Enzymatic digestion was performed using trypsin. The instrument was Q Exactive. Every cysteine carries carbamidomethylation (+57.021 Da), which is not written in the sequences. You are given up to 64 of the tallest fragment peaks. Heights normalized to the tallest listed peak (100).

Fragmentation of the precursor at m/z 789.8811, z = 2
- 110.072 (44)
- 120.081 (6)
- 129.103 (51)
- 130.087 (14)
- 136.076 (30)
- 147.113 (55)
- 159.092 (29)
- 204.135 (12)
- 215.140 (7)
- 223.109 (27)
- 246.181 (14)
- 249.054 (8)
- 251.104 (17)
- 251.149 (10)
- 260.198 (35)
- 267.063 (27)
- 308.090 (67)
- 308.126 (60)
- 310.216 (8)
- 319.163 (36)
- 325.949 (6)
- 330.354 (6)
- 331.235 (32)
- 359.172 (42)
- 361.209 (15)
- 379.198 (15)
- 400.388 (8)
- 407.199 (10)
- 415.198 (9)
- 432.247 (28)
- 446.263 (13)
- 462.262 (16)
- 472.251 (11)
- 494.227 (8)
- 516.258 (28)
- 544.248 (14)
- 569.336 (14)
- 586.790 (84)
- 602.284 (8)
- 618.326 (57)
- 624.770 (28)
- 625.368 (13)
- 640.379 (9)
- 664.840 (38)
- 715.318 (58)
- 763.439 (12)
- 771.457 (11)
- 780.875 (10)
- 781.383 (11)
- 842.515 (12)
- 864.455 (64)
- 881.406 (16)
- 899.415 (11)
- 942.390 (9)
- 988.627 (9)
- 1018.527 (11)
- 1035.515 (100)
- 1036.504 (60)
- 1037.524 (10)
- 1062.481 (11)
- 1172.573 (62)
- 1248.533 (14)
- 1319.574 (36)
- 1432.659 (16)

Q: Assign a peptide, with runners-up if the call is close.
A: SYGVHGNPSYADALK
Est. probability: 0.99

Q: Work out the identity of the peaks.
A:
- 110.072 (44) Imm-H
- 120.081 (6) ?
- 129.103 (51) y1-H2O
- 130.087 (14) y1-NH3
- 136.076 (30) Imm-Y
- 147.113 (55) y1
- 159.092 (29) ?
- 204.135 (12) ?
- 215.140 (7) ?
- 223.109 (27) a2
- 246.181 (14) ?
- 249.054 (8) ?
- 251.104 (17) b2
- 251.149 (10) ?
- 260.198 (35) y2
- 267.063 (27) ?
- 308.090 (67) ?
- 308.126 (60) b3
- 310.216 (8) ?
- 319.163 (36) ?
- 325.949 (6) ?
- 330.354 (6) ?
- 331.235 (32) y3
- 359.172 (42) ?
- 361.209 (15) ?
- 379.198 (15) a4
- 400.388 (8) ?
- 407.199 (10) b4
- 415.198 (9) ?
- 432.247 (28) ?
- 446.263 (13) y4
- 462.262 (16) ?
- 472.251 (11) ?
- 494.227 (8) ?
- 516.258 (28) a5
- 544.248 (14) b5
- 569.336 (14) ?
- 586.790 (84) y11(2+)
- 602.284 (8) ?
- 618.326 (57) ?
- 624.770 (28) b12(2+)
- 625.368 (13) ?
- 640.379 (9) ?
- 664.840 (38) y13(2+)
- 715.318 (58) b7
- 763.439 (12) ?
- 771.457 (11) ?
- 780.875 (10) precursor-H2O(2+)
- 781.383 (11) precursor-H2O(2+) iso1
- 842.515 (12) ?
- 864.455 (64) y8
- 881.406 (16) ?
- 899.415 (11) b9
- 942.390 (9) ?
- 988.627 (9) ?
- 1018.527 (11) ?
- 1035.515 (100) y10
- 1036.504 (60) ?
- 1037.524 (10) ?
- 1062.481 (11) b10
- 1172.573 (62) y11
- 1248.533 (14) b12
- 1319.574 (36) b13
- 1432.659 (16) b14

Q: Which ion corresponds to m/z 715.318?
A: m/z 715.318 is b7: the first 7 residues (SYGVHGN), charge 1+.